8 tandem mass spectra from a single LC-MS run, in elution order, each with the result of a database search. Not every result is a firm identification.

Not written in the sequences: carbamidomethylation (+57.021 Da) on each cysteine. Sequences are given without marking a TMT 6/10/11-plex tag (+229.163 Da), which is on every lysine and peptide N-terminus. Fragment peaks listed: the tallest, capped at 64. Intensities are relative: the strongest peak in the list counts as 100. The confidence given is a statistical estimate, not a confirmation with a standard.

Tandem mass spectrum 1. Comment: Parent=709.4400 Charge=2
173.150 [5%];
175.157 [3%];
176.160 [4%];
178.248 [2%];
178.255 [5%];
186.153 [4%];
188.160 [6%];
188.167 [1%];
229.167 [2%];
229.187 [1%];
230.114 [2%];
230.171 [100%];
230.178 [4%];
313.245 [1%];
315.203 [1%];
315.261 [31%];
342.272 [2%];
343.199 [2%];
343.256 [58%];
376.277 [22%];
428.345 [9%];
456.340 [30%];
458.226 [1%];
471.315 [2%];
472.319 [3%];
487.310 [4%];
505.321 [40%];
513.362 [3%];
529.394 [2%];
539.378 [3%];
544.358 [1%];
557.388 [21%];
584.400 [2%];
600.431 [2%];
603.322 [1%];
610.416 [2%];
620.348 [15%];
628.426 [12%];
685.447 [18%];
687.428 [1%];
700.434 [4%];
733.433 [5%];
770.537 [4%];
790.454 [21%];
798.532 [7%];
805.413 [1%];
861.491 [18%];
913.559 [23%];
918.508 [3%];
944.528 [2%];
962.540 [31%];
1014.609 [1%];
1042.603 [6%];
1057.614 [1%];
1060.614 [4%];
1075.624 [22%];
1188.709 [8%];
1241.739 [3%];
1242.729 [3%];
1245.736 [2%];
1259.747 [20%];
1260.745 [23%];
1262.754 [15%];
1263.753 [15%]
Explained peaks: 376.277 is y1 +K; 505.321 is y2 +E; 620.348 is y3 +D; 733.433 is y4 +I; 790.454 is y5 +G; 861.491 is y6 +A; 962.540 is y7 +T; 1075.624 is y8 +I; 343.256 is b1 +L; 456.340 is b2 +I; 557.388 is b3 +T; 628.426 is b4 +A; 685.447 is b5 +G; 798.532 is b6 +I; 913.559 is b7 +D; 1042.603 is b8 +E; 487.310 is y2-H2O; 603.322 is y3-NH3; 944.528 is y7-H2O; 1057.614 is y8-H2O; 539.378 is b3-H2O; 610.416 is b4-H2O; 315.261 is a1; 428.345 is a2; 529.394 is a3; 600.431 is a4; 770.537 is a6; 1014.609 is a8; 700.434 is prec-H2O++; 230.114 is TAG internal; 343.199 is ITAG internal; 230.171 is cleaved tag
Proposed sequence: LITAGIDEK
Reliability: 99%

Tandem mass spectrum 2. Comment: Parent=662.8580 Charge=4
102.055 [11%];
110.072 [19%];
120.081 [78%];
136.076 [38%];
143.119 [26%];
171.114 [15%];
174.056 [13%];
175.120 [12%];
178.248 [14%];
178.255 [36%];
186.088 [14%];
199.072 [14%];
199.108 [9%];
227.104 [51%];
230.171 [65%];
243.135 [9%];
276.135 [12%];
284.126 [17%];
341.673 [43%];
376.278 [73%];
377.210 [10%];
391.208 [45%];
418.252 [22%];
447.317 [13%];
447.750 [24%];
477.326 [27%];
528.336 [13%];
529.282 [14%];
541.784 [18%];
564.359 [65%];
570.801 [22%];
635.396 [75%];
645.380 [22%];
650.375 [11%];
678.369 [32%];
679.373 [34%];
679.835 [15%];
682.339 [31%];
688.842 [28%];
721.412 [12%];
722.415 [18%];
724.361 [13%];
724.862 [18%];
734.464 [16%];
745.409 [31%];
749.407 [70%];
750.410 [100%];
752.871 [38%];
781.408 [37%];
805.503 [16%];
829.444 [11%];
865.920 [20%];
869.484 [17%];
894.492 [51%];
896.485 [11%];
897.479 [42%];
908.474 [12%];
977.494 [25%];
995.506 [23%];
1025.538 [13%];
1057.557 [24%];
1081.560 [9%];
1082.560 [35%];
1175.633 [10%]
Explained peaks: 376.278 is y1 +K; 477.326 is y2 +T; 564.359 is y3 +S; 635.396 is y4 +A; 734.464 is y5 +V; 805.503 is y6 +A; 682.339 is b4; 341.673 is b4++; 781.408 is b5 +V; 391.208 is b5++; 894.492 is b6 +I; 447.750 is b6++; 1057.557 is b7 +Y; 529.282 is b7++; 688.842 is b9++ +TW[Dioxidation]; 724.361 is b10++ +A; 752.871 is b11++ +G; 865.920 is b13++ +PE; 570.801 is b8-H2O++; 679.835 is b9-H2O++; 143.119 is AV-CO internal; 171.114 is AV internal; 199.108 is PE-CO internal; 227.104 is PE internal; 243.135 is EI internal; 284.126 is GPE internal; 102.055 is E immonium; 110.072 is H immonium; 136.076 is Y immonium; 230.171 is cleaved tag; 724.862 is b10++ isotope
Proposed sequence: EAHDVIYTW[Dioxidation]AGPEIAVASTK
Reliability: 85%

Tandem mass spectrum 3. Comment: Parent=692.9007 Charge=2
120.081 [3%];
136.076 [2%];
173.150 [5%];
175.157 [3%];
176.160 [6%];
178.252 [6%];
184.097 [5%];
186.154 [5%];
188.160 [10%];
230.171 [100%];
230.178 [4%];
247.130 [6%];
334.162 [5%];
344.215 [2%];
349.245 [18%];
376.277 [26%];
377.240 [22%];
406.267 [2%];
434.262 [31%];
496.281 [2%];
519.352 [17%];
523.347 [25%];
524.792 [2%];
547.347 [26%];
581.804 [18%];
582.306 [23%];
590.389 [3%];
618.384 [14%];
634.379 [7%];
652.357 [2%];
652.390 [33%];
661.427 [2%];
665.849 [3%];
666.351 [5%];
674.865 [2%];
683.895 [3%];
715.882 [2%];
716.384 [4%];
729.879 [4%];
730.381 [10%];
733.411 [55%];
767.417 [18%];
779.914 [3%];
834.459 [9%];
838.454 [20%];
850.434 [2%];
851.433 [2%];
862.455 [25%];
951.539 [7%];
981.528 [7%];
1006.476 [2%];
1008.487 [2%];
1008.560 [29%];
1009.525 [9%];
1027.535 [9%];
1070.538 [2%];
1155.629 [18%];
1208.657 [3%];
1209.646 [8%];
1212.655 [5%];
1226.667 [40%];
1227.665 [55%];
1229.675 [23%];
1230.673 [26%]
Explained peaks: 376.277 is y1 +K; 523.347 is y2 +F; 652.390 is y3 +E; 767.417 is y4 +D; 838.454 is y5 +A; 951.539 is y6 +L; 1008.560 is y7 +G; 377.240 is b1 +F; 434.262 is b2 +G; 547.347 is b3 +L; 618.384 is b4 +A; 733.411 is b5 +D; 862.455 is b6 +E; 1009.525 is b7 +F; 634.379 is y3-H2O; 349.245 is a1; 406.267 is a2; 519.352 is a3; 590.389 is a4; 834.459 is a6; 981.528 is a7; 683.895 is prec-H2O++; 120.081 is F immonium; 230.171 is cleaved tag
Proposed sequence: FGLADEFK
Reliability: 99%

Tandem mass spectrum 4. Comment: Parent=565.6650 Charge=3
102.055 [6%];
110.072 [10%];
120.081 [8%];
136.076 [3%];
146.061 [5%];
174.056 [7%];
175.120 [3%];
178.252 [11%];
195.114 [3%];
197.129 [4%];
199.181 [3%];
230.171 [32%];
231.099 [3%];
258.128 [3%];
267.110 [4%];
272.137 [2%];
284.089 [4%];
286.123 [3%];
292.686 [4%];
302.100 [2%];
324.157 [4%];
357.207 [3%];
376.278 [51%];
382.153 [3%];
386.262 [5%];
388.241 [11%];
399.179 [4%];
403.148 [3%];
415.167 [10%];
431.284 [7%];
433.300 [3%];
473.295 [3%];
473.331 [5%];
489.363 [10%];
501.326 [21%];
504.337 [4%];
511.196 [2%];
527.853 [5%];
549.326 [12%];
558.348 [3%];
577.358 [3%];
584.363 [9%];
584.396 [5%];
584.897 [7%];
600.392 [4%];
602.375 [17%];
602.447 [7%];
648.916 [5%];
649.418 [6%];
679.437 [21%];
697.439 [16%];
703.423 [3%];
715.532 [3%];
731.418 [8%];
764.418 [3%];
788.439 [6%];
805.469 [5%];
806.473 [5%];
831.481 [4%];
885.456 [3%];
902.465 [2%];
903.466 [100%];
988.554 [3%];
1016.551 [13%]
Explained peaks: 376.278 is y1 +K; 679.437 is y3 +LW[Trp->Kynurenin]; 388.241 is b2 +GT; 501.326 is b3 +I; 602.375 is b4 +T; 731.418 is b5 +E; 788.439 is b6 +G; 903.466 is b7 +D; 1016.551 is b8 +L; 549.326 is y2-NH3; 584.363 is b4-H2O; 885.456 is b7-H2O; 473.331 is a3; 703.423 is a5; 988.554 is a8; 231.099 is TE internal; 284.089 is EGD-H2O internal; 302.100 is EGD internal; 403.148 is TEGD internal; 102.055 is E immonium; 230.171 is cleaved tag
Proposed sequence: GTITEGDLLW[Trp->Kynurenin]K
Reliability: 90%

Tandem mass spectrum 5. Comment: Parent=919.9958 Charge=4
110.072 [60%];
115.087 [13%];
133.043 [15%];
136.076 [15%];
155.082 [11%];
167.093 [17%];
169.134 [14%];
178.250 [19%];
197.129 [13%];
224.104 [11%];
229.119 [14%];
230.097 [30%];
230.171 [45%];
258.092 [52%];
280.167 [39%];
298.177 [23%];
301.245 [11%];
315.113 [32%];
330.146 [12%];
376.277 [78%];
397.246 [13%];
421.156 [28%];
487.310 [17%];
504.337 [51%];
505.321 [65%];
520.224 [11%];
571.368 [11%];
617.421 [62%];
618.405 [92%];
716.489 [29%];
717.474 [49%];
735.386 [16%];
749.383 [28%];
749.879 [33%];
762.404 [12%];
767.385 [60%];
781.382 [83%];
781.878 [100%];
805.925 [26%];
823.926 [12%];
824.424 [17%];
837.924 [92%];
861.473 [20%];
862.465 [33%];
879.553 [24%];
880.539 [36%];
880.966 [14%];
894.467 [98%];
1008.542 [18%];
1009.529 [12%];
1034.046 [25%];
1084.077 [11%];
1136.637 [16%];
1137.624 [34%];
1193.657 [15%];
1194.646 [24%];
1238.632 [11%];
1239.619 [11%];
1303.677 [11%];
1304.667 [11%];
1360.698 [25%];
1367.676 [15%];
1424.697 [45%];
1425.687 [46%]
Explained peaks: 376.277 is y1 +K; 504.337 is y2 +Q; 617.421 is y3 +I; 716.489 is y4 +V; 879.553 is y5 +Y; 1136.637 is y7 +PC; 1193.657 is y8 +G; 762.404 is b5; 861.473 is b6 +V; 1008.542 is b7 +F; 1238.632 is b9 +TE; 1367.676 is b10 +E; 1424.697 is b11 +G; 781.382 is b12++ +H; 837.924 is b13++ +L; 894.467 is b14++ +I; 487.310 is y2-NH3; 1303.677 is b10-CH4SO; 1360.698 is b11-CH4SO; 1034.046 is b17-H2O++; 1084.077 is b18-NH3++; 301.245 is a1; 155.082 is GP internal; 169.134 is PV-CO internal; 197.129 is PV internal; 229.119 is VE internal; 230.097 is PC-CO internal; 258.092 is PC internal; 280.167 is PVT-H2O internal; 298.177 is PVT internal; 315.113 is GPC internal; 397.246 is PVTV internal; 421.156 is PCY internal; 520.224 is PCYV internal; 110.072 is H immonium; 133.043 is C(cam) immonium; 136.076 is Y immonium; 230.171 is cleaved tag; 781.878 is b12++ isotope
Proposed sequence: VGM[Oxidation]TQVFTEEGHLIPVTVVEAGPCYVIQK with an M+1 precursor
Reliability: 65%
Alternative assignments: VGM[Oxidation]TQVFTEEGHLIPVTVVEAGPCYVIQ[Deamidated]K, 15%
Deamidation and a 13C precursor both add about 1 Da.

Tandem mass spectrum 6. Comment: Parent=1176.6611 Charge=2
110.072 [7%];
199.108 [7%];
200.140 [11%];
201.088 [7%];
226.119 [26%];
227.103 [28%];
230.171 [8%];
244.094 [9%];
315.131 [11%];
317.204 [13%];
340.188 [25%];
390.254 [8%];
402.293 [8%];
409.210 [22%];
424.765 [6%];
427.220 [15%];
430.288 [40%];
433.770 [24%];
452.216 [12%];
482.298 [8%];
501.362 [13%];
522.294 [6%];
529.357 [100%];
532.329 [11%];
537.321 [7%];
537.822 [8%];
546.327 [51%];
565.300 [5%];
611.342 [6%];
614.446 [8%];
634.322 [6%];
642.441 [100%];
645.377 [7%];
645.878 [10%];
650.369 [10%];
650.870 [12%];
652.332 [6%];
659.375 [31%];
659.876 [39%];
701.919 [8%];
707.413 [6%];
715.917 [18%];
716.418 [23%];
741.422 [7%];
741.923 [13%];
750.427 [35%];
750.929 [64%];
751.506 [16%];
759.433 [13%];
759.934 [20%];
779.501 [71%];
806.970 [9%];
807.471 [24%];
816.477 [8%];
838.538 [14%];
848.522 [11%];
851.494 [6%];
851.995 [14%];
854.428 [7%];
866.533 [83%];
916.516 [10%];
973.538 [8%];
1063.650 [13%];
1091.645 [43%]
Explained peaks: 522.294 is y4; 317.204 is b1 +S; 430.288 is b2 +L; 529.357 is b3 +V; 642.441 is b4 +I; 779.501 is b5 +H; 866.533 is b6 +S; 1091.645 is b8 +PQ; 659.375 is b10++ +PE; 715.917 is b11++ +L; 759.433 is b12++ +S; 851.494 is b14++ +LA; 848.522 is b6-H2O; 650.369 is b10-H2O++; 750.427 is b12-H2O++; 806.970 is b13-H2O++; 402.293 is a2; 501.362 is a3; 614.446 is a4; 751.506 is a5; 838.538 is a6; 1063.650 is a8; 199.108 is PE-CO internal; 201.088 is AE internal; 226.119 is PQ internal; 227.103 is PE internal; 244.094 is EN internal; 315.131 is AEN internal; 340.188 is PEL internal; 427.220 is PELS internal; 452.216 is PQPE internal; 565.300 is PQPEL internal; 611.342 is PELSLA internal; 652.332 is PQPELS internal; 110.072 is H immonium; 230.171 is cleaved tag; 650.870 is b10-H2O++ isotope; 659.876 is b10++ isotope; 716.418 is b11++ isotope; 750.929 is b12-H2O++ isotope; 759.934 is b12++ isotope
Proposed sequence: SLVIHSPQPELSLAENILY
Reliability: 99%

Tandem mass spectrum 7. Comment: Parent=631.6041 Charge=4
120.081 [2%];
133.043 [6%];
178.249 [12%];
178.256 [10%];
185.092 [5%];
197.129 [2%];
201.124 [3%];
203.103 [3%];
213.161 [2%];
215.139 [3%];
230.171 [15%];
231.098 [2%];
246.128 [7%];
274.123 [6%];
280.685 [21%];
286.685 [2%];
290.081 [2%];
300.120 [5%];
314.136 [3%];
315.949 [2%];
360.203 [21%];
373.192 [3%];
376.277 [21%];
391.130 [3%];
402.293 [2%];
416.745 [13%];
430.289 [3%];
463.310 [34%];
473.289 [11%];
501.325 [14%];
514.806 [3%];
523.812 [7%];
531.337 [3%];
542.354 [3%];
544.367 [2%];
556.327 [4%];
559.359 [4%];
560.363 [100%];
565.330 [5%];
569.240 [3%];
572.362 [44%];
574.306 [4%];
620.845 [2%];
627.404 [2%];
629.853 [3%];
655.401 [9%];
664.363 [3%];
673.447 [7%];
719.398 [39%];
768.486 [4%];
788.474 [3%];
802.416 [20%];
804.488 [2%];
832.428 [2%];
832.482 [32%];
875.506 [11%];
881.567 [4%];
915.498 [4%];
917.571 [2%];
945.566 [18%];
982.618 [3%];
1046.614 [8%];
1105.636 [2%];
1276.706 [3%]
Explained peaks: 376.277 is y1 +K; 463.310 is y2 +S; 560.363 is y3 +P; 280.685 is y3++; 673.447 is y4 +I; 788.474 is y5 +D; 875.506 is y6 +S; 430.289 is b2 +SI; 501.325 is b3 +A; 572.362 is b4 +A; 719.398 is b5 +M[Oxidation]; 832.482 is b6 +L; 945.566 is b7 +L; 1046.614 is b8 +T; 1276.706 is b10 +TE; 542.354 is y3-H2O; 655.401 is b5-CH4SO; 768.486 is b6-CH4SO; 881.567 is b7-CH4SO; 982.618 is b8-CH4SO; 402.293 is a2; 544.367 is a4; 804.488 is a6; 917.571 is a7; 185.092 is PS internal; 197.129 is LT-H2O internal; 203.103 is TT internal; 213.161 is LV internal; 215.139 is LT internal; 231.098 is TE internal; 246.128 is CL-CO internal; 274.123 is CL internal; 290.081 is EC internal; 373.192 is CLV internal; 391.130 is TEC internal; 133.043 is C(cam) immonium; 230.171 is cleaved tag
Proposed sequence: SIAAM[Oxidation]LLTTECLVSDIPSK
Reliability: 99%

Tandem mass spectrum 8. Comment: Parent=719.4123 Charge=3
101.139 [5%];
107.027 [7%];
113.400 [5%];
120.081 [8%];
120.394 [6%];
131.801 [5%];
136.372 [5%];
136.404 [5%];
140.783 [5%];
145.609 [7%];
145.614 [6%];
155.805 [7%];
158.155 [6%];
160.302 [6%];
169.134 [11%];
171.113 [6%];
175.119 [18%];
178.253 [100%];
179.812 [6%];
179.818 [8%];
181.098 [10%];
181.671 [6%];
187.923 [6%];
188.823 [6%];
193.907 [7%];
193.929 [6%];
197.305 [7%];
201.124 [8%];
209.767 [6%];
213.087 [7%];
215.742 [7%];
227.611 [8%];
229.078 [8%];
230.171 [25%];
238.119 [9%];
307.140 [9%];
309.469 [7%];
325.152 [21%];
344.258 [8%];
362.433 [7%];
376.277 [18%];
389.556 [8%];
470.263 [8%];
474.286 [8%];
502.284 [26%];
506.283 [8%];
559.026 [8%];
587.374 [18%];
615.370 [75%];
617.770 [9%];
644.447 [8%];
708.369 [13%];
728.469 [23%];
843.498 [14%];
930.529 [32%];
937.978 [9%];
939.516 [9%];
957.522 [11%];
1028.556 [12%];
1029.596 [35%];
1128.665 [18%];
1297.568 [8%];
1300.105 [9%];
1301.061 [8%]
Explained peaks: 175.119 is y1 +R; 728.469 is y6; 843.498 is y7 +D; 930.529 is y8 +S; 1029.596 is y9 +V; 1128.665 is y10 +V; 502.284 is b4; 615.370 is b5 +L; 957.522 is b9; 1028.556 is b10 +A; 939.516 is b9-H2O; 474.286 is a4; 587.374 is a5; 230.171 is cleaved tag
Proposed sequence: GAGSLPTGSAVVSDIIQ[Deamidated]VVR
Reliability: 85%

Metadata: Organism: Desulfitobacterium hafniense DCB-2. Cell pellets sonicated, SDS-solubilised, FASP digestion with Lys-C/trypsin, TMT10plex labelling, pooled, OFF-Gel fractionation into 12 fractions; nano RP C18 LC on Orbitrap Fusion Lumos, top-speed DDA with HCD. Experimental condition: strain: DCB-2; material: cells; extract: OFF-Gel peptide fraction; fraction: 02. Cleavage enzyme: trypsin. Acquisition: HCD on Orbitrap Fusion Lumos.